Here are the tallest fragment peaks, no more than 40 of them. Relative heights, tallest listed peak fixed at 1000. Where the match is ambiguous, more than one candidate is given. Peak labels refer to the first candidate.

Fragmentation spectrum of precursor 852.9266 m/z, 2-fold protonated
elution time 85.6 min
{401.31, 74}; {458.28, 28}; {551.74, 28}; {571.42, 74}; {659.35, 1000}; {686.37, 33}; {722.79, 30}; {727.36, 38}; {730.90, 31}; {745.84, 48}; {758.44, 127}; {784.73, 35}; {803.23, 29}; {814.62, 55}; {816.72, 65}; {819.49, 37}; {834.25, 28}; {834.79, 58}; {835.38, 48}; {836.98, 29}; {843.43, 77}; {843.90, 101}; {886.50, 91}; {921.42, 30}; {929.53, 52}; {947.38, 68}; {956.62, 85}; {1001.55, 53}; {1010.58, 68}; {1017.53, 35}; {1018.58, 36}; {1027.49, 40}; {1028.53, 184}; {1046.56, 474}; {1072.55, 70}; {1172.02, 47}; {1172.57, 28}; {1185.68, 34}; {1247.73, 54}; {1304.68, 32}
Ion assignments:
659.35: y6
758.44: y7 +V
886.50: y9 +GA
1001.55: y10 +D
1072.55: y11 +A
1185.68: y12 +I
819.49: b8
1046.56: b11 +GAV
458.28: y4-NH3
686.37: b7-H2O
929.53: b10-H2O
1028.53: b11-H2O
1018.58: a11
843.90: precursor-H2O++
ID: TLSFAIADGAVPSNEGR (confidence 90%)
Modifications: none; Theoretical neutral mass: 1703.8479 Da; Backbone bonds with an ion: 6 of 16; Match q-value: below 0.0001; Source protein: Alanine--tRNA ligase (AB1Y20_019130, A0AB34JQC2); Position in protein: 308-324; Neutral mass: 1703.839 Da

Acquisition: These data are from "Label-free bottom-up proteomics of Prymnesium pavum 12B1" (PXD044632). Derived from Prymnesium parvum. Recorded for this sample: strain: 12B1; material: lyophilized cell pellet; extract: tryptic peptides (urea/SDS lysate). Proteins were digested with trypsin. For these measurements the instrument was Orbitrap Fusion and fragmentation was done by CID. Expect fragment mass errors of up to 0.5 m/z.